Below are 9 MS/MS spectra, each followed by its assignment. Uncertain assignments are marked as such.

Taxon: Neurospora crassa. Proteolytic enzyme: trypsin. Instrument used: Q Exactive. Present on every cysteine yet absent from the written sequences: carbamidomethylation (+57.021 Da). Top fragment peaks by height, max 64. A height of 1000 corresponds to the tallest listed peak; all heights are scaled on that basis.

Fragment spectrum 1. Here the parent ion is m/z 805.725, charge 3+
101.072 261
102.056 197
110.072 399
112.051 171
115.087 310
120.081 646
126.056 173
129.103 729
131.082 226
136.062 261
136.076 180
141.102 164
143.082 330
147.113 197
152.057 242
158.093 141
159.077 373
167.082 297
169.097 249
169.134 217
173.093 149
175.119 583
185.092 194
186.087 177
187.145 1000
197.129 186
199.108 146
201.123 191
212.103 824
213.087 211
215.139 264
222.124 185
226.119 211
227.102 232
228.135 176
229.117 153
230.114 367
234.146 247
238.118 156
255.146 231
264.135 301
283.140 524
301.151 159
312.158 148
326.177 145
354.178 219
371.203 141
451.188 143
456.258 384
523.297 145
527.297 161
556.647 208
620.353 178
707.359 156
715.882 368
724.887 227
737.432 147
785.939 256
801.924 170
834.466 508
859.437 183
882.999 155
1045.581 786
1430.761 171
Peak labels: y_1 = 147.113, y_2 = 234.146, y_3 = 371.203, b_2 = 143.082, b_3 = 230.114, b_4 = 301.151, y_1-18 = 129.103, y_13-98 = 1430.761, y_13-98^2 = 715.882, y_15-98^2 = 801.924, y_16-98^2 = 859.437, b_3-18 = 212.103, b_4-18 = 283.140, b_5-18 = 354.178, a_2 = 115.087, immonium Q = 101.072, immonium E = 102.056, immonium H = 110.072
Best hit: AASAANLDATPEVNGRPIS(ph)QHSK via the M+1 peak
Certainty: 0.80
Alternatives: AASAANLDAT(ph)PEVNGRPISQHSK via the M+1 peak 0.10
Localization is not certain.
Source protein: Ras guanyl-nucleotide exchange factor RasGEF (NCU01782, Q7RYJ8)
Neutral mass: 2414.153 Da (M+1 peak)

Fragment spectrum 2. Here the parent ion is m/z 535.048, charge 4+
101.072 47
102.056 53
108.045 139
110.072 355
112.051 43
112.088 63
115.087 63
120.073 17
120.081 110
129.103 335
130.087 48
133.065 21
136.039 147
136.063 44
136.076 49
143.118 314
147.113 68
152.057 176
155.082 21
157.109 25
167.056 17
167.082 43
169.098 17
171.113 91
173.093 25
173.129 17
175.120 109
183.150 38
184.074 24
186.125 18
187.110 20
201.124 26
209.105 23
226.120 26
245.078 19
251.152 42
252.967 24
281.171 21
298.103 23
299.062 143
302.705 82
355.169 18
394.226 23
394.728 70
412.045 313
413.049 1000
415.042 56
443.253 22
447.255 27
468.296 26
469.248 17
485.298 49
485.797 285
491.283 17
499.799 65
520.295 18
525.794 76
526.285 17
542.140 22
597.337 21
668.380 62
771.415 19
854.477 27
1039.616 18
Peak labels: y_1 = 147.113, y_4 = 468.296, y_5 = 597.337, y_6 = 668.380, y_8 = 854.477, b_2 = 171.113, y_1-18 = 129.103, y_1-17 = 130.087, a_2 = 143.118, immonium Q = 101.072, immonium E = 102.056, immonium H = 110.072
Best hit: AVEDAQATALKAISVAEAHLK via the M+1 peak
Certainty: 0.90
Explained intensity: 28%
Source protein: Elongation factor 1-gamma (NCU03826, Q7S7R7)
Neutral mass: 2136.163 Da (M+1 peak)

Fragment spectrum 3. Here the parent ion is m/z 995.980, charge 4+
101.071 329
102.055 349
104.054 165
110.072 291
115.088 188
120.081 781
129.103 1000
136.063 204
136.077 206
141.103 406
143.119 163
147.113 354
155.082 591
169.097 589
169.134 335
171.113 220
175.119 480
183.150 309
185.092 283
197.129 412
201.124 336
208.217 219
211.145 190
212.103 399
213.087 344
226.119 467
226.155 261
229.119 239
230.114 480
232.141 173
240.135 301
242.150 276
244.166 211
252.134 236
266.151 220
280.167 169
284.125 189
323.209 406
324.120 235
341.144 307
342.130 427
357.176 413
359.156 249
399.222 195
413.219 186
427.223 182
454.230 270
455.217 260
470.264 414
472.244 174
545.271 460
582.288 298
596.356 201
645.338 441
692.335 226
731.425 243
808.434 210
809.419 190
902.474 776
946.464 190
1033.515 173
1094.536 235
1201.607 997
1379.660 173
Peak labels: y_1 = 175.119, y_2 = 232.141, y_5 = 545.271, y_6 = 692.335, y_8 = 902.474, y_9 = 1033.515, y_11 = 1201.607, b_2 = 230.114, b_3 = 359.156, b_4 = 472.244, b_2-18 = 212.103, b_2-17 = 213.087, b_3-18 = 341.144, b_3-17 = 342.130, b_4-18 = 454.230, b_4-17 = 455.217, b_5-18 = 582.288, a_1 = 101.071, int PAG = 226.119, int AGL = 242.150, int APP = 266.151, int DPA = 284.125, int PPK = 323.209, int AMPL = 413.219, immonium E = 102.055, immonium M = 104.054, immonium H = 110.072, immonium F = 120.081
Best hit: QTELQPGMPAGGAGLHFTNAPPKS(ph)PVDPAMPLFPSEGR via the M+1 peak
Certainty: 0.60
Alternatives: QTELQPGMPAGGAGLHFT(ph)NAPPKSPVDPAMPLFPSEGR via the M+1 peak 0.25
Localization is not certain.
Source protein: DUF907 domain-containing protein (NCU01036, Q1K8C4)
Neutral mass: 3979.891 Da (M+1 peak)

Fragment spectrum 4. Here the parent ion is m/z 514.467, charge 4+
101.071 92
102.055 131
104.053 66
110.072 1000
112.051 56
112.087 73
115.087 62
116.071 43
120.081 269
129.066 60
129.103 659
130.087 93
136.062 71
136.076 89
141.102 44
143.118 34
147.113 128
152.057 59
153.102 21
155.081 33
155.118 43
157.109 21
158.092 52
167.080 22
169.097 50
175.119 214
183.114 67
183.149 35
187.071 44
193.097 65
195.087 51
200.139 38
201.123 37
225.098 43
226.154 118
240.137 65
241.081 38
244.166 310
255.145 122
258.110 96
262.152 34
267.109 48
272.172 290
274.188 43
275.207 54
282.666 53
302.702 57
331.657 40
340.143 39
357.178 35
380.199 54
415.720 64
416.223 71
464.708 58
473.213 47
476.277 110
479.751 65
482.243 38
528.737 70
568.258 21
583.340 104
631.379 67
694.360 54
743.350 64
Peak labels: no assignments
Best hit: not identified
Neutral mass: 2053.839 Da

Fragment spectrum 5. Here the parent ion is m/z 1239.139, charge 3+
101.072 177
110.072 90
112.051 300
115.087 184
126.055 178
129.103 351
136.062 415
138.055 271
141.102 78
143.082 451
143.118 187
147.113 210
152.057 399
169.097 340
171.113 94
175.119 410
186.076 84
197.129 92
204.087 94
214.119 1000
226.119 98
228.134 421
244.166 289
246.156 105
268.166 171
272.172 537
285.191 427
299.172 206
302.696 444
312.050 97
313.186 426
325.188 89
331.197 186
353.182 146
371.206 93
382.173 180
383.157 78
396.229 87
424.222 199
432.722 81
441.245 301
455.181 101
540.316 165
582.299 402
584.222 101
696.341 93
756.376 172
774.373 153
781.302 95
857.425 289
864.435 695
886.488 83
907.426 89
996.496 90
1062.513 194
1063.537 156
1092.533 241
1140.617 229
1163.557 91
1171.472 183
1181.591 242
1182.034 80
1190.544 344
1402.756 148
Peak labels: y_1 = 147.113, y_3 = 371.206, y_5 = 582.299, y_6 = 696.341, y_8 = 864.435, y_8^2 = 432.722, y_10 = 1092.533, y_11 = 1163.557, b_2 = 143.082, b_3 = 214.119, b_4 = 313.186, b_5 = 441.245, b_6 = 540.316, y_1-18 = 129.103, b_5-17 = 424.222, a_2 = 115.087, a_4 = 285.191, int AVQ = 299.172, immonium Q = 101.072, immonium H = 110.072
Best hit: AAAVQVGDLPPS(ph)DS(ph)EES(ph)EDDANDAPMPANPNHSK
Certainty: 0.60
Neutral mass: 3714.395 Da

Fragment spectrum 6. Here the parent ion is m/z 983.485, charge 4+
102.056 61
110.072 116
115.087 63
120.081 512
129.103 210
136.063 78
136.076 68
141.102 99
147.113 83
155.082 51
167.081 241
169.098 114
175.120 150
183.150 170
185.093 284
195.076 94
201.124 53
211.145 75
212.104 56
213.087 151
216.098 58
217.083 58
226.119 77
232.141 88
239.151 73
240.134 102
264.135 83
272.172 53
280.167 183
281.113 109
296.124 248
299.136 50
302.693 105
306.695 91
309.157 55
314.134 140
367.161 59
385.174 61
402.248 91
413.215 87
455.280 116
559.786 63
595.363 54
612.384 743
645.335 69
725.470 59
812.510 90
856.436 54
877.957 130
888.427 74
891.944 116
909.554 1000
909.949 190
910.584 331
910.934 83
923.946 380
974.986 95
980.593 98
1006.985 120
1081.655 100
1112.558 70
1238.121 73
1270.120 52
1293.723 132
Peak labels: y_1 = 175.120, y_2 = 232.141, y_4 = 402.248, y_6 = 612.384, y_6^2 = 306.695, y_7 = 725.470, y_8 = 812.510, y_9 = 909.554, y_9^2 = 455.280, y_10 = 980.593, y_13 = 1293.723, b_9^2 = 559.786, b_17^2 = 888.427, b_18^2 = 923.946, y_6-17 = 595.363, b_2-17 = 239.151, b_2-17^2 = 120.081, b_20-98^2 = 1006.985, b_25-98^2 = 1270.120, int AP-28 = 141.102, int PS-18 = 167.081, int AP = 169.098, int PI-28 = 183.150, int PS = 185.093, int SI = 201.124, int PI = 211.145, int NP = 212.104, int PD = 213.087, int TN = 216.098, int DT = 217.083, int PQ = 226.119, int PDT-18 = 296.124, int PDT = 314.134, int PDTA = 385.174
Best hit: VRPRPMSFM(ox)PQGGGGFGAPS(ph)PITTNPDTAPSIPIGLGR via the M+1 peak
Certainty: 0.55
Alternatives: VRPRPM(ox)SFMPQGGGGFGAPS(ph)PITTNPDTAPSIPIGLGR via the M+1 peak 0.30
Localization is not certain.
Source protein: M protein, serotype 2.1 (NCU08962, Q7S7F2)
Neutral mass: 3929.911 Da (M+1 peak)

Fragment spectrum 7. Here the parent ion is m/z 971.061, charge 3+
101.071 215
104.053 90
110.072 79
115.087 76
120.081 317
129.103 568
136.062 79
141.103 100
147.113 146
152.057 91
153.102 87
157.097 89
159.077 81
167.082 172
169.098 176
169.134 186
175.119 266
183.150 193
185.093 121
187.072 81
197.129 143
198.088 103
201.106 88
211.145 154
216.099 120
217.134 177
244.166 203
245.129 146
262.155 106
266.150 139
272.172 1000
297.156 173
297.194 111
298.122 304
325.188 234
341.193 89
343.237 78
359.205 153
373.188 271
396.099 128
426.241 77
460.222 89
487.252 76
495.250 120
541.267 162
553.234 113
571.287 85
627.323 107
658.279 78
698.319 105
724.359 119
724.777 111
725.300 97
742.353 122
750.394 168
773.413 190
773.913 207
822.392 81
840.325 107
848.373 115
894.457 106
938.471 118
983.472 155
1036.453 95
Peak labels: y_1 = 175.119, y_2 = 272.172, y_6 = 725.300, y_7 = 840.325, y_9 = 1036.453, y_3-98 = 341.193, y_6-98 = 627.323, y_7-98 = 742.353, y_9-98 = 938.471, y_10-98^2 = 553.234, b_3-18 = 298.122, int PLN = 325.188, int PFQ = 373.188, int PMS(ph) = 396.099, int SPFQ = 460.222, immonium Q = 101.071, immonium M = 104.053, immonium F = 120.081
Best hit: MSPLNTDSSPFQSSPMS(ph)PVDNATS(ph)PR via the M+1 peak
Certainty: 0.55
Alternatives: MSPLNTDSSPFQSS(ph)PMSPVDNATS(ph)PR via the M+1 peak 0.10; MSPLNTDSSPFQSSPMS(ph)PVDNAT(ph)SPR via the M+1 peak 0.05
Localization is not certain.
Neutral mass: 2910.161 Da (M+1 peak)

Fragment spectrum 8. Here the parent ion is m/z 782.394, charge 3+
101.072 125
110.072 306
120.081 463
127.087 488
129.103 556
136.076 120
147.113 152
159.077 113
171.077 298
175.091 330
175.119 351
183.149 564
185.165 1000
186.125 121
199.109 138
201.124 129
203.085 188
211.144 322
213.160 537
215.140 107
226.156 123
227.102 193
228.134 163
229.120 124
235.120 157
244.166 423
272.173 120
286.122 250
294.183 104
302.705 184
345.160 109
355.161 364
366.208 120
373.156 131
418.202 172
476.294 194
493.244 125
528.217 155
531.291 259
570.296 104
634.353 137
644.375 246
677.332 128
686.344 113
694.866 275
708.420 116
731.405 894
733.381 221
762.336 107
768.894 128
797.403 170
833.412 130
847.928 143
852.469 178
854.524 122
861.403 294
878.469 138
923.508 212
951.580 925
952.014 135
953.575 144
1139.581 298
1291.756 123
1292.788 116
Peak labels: y_1 = 175.119, y_3 = 418.202, y_4 = 531.291, y_5 = 644.375, y_7 = 852.469, y_8 = 923.508, y_10 = 1139.581, y_10^2 = 570.296, b_2 = 213.160, y_14-98^2 = 733.381, y_15-98^2 = 768.894, y_16-98^2 = 797.403, y_17-98^2 = 847.928, a_2 = 185.165, immonium H = 110.072
Best hit: IVEPLTGAGS(ph)TVSEAAHLINER via the M+1 peak
Certainty: 0.55
Alternatives: IVEPLTGAGST(ph)VSEAAHLINER via the M+1 peak 0.40
Localization is not certain.
Source protein: DUF21 and CBS domain-containing protein (NCU04814, Q7S6M1)
Neutral mass: 2344.160 Da (M+1 peak)

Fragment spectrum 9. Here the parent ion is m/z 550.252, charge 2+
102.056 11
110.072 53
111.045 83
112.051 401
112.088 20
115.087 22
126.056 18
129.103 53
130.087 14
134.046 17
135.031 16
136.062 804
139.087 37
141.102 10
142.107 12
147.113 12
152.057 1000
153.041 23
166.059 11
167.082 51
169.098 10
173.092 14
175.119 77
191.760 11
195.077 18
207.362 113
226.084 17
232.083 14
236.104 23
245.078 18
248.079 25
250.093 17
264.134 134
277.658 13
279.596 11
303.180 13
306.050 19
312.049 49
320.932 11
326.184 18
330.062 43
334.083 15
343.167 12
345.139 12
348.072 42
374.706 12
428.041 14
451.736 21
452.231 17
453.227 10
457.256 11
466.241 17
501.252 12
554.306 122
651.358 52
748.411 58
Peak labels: y_1 = 175.119, y_3 = 303.180, y_5 = 457.256, y_6 = 554.306, y_6^2 = 277.658, y_7 = 651.358, y_7^2 = 326.184, y_8 = 748.411, y_8^2 = 374.706, y_4-17 = 343.167, b_2-98 = 167.082, b_3-18 = 334.083, immonium R-17 = 112.088
Best hit: PS(ph)SPPPPGGAR
Certainty: 0.60
Alternatives: PSS(ph)PPPPGGAR 0.30
Localization is not certain.
Source protein: Uncharacterized protein (NCU08379, Q7SGN7)
Neutral mass: 1098.489 Da